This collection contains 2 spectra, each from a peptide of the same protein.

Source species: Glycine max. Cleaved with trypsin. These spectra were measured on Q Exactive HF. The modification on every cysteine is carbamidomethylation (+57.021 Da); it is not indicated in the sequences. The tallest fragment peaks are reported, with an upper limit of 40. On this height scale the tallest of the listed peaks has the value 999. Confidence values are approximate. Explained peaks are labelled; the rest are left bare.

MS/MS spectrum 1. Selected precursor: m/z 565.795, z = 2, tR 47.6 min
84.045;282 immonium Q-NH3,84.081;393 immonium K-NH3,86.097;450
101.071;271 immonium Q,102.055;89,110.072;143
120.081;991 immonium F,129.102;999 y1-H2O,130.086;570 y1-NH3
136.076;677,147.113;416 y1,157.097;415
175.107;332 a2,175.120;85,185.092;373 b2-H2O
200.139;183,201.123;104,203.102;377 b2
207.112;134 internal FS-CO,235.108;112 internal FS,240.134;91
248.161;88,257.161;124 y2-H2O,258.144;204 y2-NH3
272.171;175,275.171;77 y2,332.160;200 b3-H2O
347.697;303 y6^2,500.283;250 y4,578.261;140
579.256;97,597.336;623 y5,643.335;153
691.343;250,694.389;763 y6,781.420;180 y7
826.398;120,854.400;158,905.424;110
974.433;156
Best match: TTFSPPPQQK, probability 0.99

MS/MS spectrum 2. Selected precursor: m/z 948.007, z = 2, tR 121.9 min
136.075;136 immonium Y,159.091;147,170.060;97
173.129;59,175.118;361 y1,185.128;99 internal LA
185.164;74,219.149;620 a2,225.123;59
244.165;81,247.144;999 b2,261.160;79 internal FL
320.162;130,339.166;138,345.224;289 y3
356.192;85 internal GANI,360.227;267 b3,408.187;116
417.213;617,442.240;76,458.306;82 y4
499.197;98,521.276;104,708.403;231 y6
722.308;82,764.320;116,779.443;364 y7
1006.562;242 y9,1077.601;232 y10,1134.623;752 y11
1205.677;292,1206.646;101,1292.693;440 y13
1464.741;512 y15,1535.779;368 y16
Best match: VFLAGDSAGANIASYLGIR, probability 0.99

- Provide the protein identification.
  Alpha/beta hydrolase fold-3 domain-containing protein (LOC100800733, I1JEV6).

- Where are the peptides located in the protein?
  TTFSPPPQQK (139-148), VFLAGDSAGANIASYLGIR (234-252).

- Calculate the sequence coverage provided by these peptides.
  7% of the sequence (29 out of 393 residues).